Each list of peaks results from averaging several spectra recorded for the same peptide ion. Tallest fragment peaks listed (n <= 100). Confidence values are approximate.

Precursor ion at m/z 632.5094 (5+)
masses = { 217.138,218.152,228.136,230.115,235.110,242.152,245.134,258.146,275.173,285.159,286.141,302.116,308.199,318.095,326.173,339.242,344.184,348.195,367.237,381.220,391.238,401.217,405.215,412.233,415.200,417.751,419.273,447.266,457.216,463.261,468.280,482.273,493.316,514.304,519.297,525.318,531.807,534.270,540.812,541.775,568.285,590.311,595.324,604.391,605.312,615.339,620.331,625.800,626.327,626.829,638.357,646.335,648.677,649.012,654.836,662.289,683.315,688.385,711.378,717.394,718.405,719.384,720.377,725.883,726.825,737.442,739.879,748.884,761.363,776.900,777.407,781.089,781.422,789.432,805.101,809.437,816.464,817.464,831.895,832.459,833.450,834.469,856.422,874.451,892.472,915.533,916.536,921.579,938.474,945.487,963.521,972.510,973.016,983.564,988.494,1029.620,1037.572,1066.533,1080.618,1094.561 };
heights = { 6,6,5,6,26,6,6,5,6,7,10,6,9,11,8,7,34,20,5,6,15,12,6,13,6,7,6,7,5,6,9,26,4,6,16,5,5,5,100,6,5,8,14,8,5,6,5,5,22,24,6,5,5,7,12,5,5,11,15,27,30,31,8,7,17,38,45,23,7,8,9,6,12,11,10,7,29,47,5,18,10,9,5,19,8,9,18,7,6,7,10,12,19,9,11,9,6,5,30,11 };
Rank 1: ELEGHNVLAHLGPEPLSDDFNGEYLHQK (prob. 99%)
PTMs: none
Molecular formula: C140H208N38O46
Calculated monoisotopic mass: 3157.5105 Da
Stretches of unproven order: E1-L11, G12-E14, P15-L16, G22-E23, Q27-K28
What each peak is:
275.17	y2
412.23	y3
525.32	y4
688.39	y5
874.45	y7
988.49	y8
568.29	y9^2
625.80	y10^2
683.32	y11^2
726.83	y12^2
831.90	y14^2
405.22	b11^3
748.88	b14^2
258.15	y2-NH3
662.29	b6-H2O
761.36	b7-H2O
945.49	b9-H2O
541.78	b10-H2O^2
626.83	b12-H2O^2
739.88	b14-H2O^2
344.18	a3
318.10	int(SDD)

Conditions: In terms of species, the sample is from Escherichia coli. How were the ions fragmented? By HCD.